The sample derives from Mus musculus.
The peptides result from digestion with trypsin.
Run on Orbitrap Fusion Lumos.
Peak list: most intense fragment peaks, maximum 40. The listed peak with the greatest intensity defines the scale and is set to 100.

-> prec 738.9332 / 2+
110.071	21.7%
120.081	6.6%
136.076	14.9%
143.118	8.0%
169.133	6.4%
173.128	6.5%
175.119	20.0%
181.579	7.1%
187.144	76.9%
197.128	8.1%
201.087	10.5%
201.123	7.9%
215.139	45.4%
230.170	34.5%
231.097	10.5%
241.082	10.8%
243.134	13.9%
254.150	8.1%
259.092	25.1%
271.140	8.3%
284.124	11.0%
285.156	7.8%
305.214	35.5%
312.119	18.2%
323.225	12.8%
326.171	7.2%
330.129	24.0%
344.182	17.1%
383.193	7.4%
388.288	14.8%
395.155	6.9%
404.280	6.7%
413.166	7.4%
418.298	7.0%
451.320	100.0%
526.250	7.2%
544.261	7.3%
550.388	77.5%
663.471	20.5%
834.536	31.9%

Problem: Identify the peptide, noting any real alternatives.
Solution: {"TLEEAVGNIVK(tmtpro)": 0.99}

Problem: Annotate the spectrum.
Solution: [(187.14, "a2"), (197.13, "b2-H2O"), (201.09, "internal EA"), (215.14, "b2"), (231.10, "internal EE-CO"), (241.08, "internal EE-H2O"), (243.13, "internal LE"), (259.09, "internal EE"), (271.14, "internal VGN"), (285.16, "internal GNI"), (305.21, "tag ion"), (312.12, "internal EEA-H2O"), (326.17, "b3-H2O"), (330.13, "internal EEA"), (344.18, "b3"), (451.32, "y1"), (526.25, "b5-H2O"), (544.26, "b5"), (550.39, "y2"), (663.47, "y3"), (834.54, "y5")]

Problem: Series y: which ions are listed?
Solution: y1, y2, y3 and y5.

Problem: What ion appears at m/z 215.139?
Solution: m/z 215.139 is identified as b2, representing the first 2 residues (TL), charge 1+.

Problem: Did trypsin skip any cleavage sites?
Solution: No.